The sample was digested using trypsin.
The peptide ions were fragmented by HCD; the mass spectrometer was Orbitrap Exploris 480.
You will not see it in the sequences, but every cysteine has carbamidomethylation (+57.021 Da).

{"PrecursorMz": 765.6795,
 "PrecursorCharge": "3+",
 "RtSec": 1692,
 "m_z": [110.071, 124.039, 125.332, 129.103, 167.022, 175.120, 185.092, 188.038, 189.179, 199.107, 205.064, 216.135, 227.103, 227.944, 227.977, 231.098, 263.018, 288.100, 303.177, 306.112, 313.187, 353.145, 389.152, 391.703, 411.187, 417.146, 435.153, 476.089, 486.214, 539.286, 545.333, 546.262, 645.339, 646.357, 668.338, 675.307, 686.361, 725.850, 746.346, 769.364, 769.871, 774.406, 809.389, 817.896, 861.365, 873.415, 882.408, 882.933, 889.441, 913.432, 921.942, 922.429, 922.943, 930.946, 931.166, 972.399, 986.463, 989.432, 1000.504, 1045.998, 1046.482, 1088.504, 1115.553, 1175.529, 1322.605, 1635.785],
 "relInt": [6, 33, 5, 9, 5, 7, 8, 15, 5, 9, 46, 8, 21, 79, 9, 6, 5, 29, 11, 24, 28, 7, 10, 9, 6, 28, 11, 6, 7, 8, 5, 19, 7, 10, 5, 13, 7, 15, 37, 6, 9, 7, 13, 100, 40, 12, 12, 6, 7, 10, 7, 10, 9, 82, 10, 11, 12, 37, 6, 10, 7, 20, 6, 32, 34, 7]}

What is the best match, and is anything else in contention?
GM[+15.9949]TEPEPSKFSVQDAENEQR
How sure: 0.99

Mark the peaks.
175.120 is y1; 185.092 is PS internal; 199.107 is EP-CO internal; 205.064 is b2; 216.135 is SK internal; 227.103 is EP internal; 231.098 is TE internal; 288.100 is b3-H2O; 303.177 is y2; 306.112 is b3; 313.187 is PSK internal; 411.187 is PEPS internal; 417.146 is b4-H2O; 435.153 is b4; 486.214 is y8-H2O^2; 539.286 is PEPSK internal; 546.262 is y4; 646.357 is PSKFSV internal; 675.307 is y5; 725.850 is y12^2; 746.346 is y6; 769.364 is y13^2; 769.871 is y13^2+i; 809.389 is y14-NH3^2; 817.896 is y14^2; 861.365 is y7; 873.415 is y15-H2O^2; 882.408 is y15^2; 921.942 is y16-H2O^2; 922.429 is y16-NH3^2; 930.946 is y16^2; 972.399 is y8-NH3; 986.463 is y17-H2O^2; 989.432 is y8; 1045.998 is y18^2; 1088.504 is y9; 1175.529 is y10; 1322.605 is y11

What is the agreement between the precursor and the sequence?
The calculated m/z comes out at 765.6780, for an error of +2.0 ppm.